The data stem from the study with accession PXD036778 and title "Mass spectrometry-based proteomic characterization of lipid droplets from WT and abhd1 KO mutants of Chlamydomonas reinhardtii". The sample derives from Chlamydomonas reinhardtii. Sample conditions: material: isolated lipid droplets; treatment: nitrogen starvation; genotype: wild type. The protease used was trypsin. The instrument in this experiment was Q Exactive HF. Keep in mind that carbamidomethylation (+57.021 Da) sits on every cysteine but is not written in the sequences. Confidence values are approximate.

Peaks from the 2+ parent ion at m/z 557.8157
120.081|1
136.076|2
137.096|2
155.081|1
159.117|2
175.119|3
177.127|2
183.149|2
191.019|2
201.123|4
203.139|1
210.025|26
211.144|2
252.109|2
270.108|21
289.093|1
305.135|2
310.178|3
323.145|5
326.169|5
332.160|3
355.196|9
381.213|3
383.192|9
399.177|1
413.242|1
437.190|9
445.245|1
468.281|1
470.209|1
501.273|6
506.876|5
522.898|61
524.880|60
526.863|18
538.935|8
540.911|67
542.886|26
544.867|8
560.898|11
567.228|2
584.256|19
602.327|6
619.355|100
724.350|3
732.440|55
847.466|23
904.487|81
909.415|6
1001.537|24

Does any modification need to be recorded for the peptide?
Nope.

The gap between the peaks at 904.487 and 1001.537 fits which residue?
Subtraction gives 97.050, which matches the residue mass of proline (P) (97.053).

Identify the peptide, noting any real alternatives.
LPGDLPAYLR
ID confidence: 0.99

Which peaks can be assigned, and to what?
y5 at 619.355, y8 at 904.487, y6 at 732.440, y9 at 1001.537, y7 at 847.466, internal-PGD at 270.108, a4 at 355.196, b4 at 383.192, y9(2+) at 501.273, y5-NH3 at 602.327, internal-DLP at 326.169, y5(2+) at 310.178, internal-PAY at 332.160, y1 at 175.119, a2 at 183.149, immonium Y at 136.076, b2 at 211.144, internal-LPAY at 445.245, internal-PG at 155.081

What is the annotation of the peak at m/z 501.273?
The signal at m/z 501.273 corresponds to y9(2+), namely the last 9 residues (PGDLPAYLR), charge 2+.

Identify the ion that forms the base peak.
m/z 619.355 is labelled y5, which refers to the last 5 residues (PAYLR), charge 1+.

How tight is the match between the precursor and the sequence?
Since the calculated m/z is 557.8164, the error works out to -1.3 ppm.